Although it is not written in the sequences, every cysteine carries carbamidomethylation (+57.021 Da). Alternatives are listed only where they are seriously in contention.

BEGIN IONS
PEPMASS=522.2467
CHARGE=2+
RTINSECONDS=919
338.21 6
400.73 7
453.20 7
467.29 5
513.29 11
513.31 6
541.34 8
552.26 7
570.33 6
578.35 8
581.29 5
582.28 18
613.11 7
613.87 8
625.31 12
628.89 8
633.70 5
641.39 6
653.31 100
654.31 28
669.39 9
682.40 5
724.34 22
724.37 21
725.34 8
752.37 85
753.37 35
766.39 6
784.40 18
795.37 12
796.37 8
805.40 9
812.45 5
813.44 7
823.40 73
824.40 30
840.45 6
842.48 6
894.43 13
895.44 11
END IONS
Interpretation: VTHEDAVAAM (prob. 0.99)
Elemental formula: C43H70N12O16S
Monoisotopic mass: 1042.4753 Da
Error: +3.4 ppm
Matched intensity: 70%
Bonds covered: 7 of 9
Protein match: Heterogeneous nuclear ribonucleoprotein H3 (HNRNPH3, P31942)
Specificity: one end was not made by the enzyme
Assignments: 338.21 b3, 467.29 b4, 582.28 b5, 653.31 b6, 752.37 b7, 823.40 b8, 894.43 b9, 805.40 b8-H2O, 625.31 a6, 724.34 a7, 795.37 a8, 513.29 prec-H2O 2+, 654.31 b6 M+1, 753.37 b7 M+1, 824.40 b8 M+1

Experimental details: The sample was prepared from Homo sapiens. Retina homogenised, reduced/alkylated, in-solution digestion with trypsin, chymotrypsin or LysC+AspN; Evosep One C18 (30 samples/day), timsTOF Pro 2, positive mode dda-PASEF. Conditions of this sample: material: neural retina; clinical group: healthy (no visual impairment). Enzyme used for proteolysis: chymotrypsin. The peptides were measured on timsTOF Pro 2. The fragment scans are low resolution (about ±0.5 m/z).